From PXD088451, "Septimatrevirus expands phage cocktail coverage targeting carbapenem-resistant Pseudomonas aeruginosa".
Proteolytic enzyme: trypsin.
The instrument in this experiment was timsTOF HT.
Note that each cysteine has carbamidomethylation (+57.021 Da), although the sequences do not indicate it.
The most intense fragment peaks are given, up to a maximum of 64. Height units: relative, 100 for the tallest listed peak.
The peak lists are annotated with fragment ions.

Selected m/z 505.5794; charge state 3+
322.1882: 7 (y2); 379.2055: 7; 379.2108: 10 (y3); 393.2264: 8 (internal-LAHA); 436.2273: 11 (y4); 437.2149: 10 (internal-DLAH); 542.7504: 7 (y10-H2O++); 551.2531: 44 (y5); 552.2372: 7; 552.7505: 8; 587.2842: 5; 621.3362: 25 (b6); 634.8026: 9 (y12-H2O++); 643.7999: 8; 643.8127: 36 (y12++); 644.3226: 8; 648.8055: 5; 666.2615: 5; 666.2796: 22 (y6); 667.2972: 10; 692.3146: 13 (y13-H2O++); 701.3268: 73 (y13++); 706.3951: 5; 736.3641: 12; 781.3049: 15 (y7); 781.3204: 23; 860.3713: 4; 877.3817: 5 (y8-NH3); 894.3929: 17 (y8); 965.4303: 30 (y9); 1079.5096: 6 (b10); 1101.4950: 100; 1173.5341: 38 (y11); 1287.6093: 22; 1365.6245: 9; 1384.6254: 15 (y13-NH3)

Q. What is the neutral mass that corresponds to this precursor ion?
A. 1513.716 Da, calculated as (m/z − 1.00728) × 3.

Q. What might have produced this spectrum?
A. LDLAHALDDDGGFR (99%)

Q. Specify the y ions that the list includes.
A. y2, y3, y4, y5, y6, y7, y8, y9, y11, y12 and y13.